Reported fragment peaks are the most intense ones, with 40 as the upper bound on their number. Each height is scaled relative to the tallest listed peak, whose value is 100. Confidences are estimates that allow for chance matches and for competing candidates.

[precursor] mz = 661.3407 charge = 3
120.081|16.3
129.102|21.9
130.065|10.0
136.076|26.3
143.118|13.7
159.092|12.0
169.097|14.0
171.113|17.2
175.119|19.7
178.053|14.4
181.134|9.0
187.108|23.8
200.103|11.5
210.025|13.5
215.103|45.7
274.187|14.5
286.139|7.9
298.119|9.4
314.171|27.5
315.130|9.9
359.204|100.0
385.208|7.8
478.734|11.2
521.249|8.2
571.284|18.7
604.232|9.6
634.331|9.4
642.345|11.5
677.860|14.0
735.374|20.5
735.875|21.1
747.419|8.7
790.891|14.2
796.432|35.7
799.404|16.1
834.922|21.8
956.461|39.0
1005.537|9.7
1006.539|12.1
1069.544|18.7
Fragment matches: y1 (175.119), y3 (359.204), y5 (571.284), y7 (796.432), y8 (956.461), y8^2 (478.734), y9 (1069.544), y11^2 (642.345), y12^2 (677.860), y13^2 (735.374), y14^2 (799.404), y15^2 (834.922), b2 (215.103), b3 (314.171), b4 (385.208), y14-NH3^2 (790.891), a2 (187.108), internal VA-CO (143.118), internal VA (171.113), internal AQ (200.103), internal DVA (286.139), internal AQD (315.130), y13^2 13C (735.875)
Rank 1: VDVAQDATLIC(cam)PKPDPSR 99%
Formula: C84H140N24O29S | Precursor mass error: +3.2 ppm | Bonds covered: 12 of 17 | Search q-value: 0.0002 | Protein's organism: Homo sapiens | Precursor neutral mass: 1981.000 Da | Order not fixed by the main ion series: V1-D2, T8-L9, P12-K13, P14-D15, P16-S17

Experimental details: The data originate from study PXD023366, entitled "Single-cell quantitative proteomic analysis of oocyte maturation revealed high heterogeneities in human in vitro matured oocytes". Biological source: Homo sapiens. Sample conditions: material: oocyte (single cell); time: germinal vesicle stage; treatment: none (immature). Cleaved with trypsin. Tandem mass spectra were obtained on Q Exactive HF by means of HCD fragmentation.